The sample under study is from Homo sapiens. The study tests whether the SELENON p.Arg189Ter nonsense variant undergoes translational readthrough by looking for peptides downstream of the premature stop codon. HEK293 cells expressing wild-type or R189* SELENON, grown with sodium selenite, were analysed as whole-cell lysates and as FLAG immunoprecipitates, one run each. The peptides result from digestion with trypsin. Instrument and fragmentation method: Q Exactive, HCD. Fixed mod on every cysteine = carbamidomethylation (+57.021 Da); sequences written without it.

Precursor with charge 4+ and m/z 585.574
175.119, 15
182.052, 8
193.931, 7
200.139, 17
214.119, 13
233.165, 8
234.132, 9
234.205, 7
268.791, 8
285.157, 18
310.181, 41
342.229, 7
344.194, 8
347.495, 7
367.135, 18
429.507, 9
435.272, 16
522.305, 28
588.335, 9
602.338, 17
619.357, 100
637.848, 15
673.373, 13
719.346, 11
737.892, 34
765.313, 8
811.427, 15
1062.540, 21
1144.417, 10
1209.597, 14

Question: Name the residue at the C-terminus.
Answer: R, that is, arginine.

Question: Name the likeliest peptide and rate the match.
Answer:
- VNAKPFVPNVHAAEFVPSFLR (prob. 99%)

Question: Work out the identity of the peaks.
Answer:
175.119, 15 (y1)
182.052, 8 (?)
193.931, 7 (?)
200.139, 17 (int AK)
214.119, 13 (b2)
233.165, 8 (?)
234.132, 9 (?)
234.205, 7 (?)
268.791, 8 (?)
285.157, 18 (b3)
310.181, 41 (y5^2)
342.229, 7 (?)
344.194, 8 (?)
347.495, 7 (?)
367.135, 18 (?)
429.507, 9 (?)
435.272, 16 (y3)
522.305, 28 (y4)
588.335, 9 (?)
602.338, 17 (b11^2)
619.357, 100 (y5)
637.848, 15 (b12^2)
673.373, 13 (b13^2)
719.346, 11 (?)
737.892, 34 (b14^2)
765.313, 8 (?)
811.427, 15 (b15^2)
1062.540, 21 (?)
1144.417, 10 (?)
1209.597, 14 (?)

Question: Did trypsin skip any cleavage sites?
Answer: It has none.

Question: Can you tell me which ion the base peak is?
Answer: m/z 619.357 represents y5, namely the last 5 residues (PSFLR), charge 1+.

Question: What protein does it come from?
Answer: Eukaryotic peptide chain release factor GTP-binding subunit ERF3B (GSPT2, Q8IYD1), residues 54 to 74 (not unique: other genes encoding it, 1).